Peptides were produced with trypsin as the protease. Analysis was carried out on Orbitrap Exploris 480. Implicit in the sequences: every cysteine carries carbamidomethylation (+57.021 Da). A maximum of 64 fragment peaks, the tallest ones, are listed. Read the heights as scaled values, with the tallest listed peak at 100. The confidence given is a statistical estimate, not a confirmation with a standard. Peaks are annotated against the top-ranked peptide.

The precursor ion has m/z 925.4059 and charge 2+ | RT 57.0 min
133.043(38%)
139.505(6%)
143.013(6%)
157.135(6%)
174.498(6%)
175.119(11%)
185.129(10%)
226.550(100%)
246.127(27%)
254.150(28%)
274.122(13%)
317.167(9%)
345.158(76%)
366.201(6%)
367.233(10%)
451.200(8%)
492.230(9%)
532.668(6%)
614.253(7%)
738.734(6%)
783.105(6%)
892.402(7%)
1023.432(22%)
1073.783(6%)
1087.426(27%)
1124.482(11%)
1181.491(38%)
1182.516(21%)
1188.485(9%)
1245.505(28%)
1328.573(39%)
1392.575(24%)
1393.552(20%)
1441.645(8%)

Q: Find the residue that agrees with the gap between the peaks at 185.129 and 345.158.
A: Spacing 160.029 -> cysteine (C) with carbamidomethylation, residue mass 160.031.

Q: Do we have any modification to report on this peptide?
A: Yes: oxidation on M14.

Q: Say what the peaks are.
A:
mz,ion
175.119,y1
451.200,y3
614.253,y4
1087.426,y9
1188.485,y10
1245.505,y11
1392.575,y12
185.129,b2
345.158,b3
1023.432,y9-CH4SO
1124.482,y10-CH4SO
1328.573,y12-CH4SO
157.135,a2
317.167,a3
492.230,internal-ACIF
133.043,imm C(cam)

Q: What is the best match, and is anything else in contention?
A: IACIFGTGCNAAYM[Oxidation]ER, probability 0.99

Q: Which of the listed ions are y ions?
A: y1, y3, y4, y9, y10, y11 and y12.

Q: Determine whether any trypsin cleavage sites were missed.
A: None present.

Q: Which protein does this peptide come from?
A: Phosphotransferase (DAEQUDRAFT_733953, A0A165KMI5, Daedalea quercina), residues 246 to 261 (shared; other genes: 1).

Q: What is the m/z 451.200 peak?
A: The peak at m/z 451.200 belongs to y3, i.e. the last 3 residues (MER), charge 1+.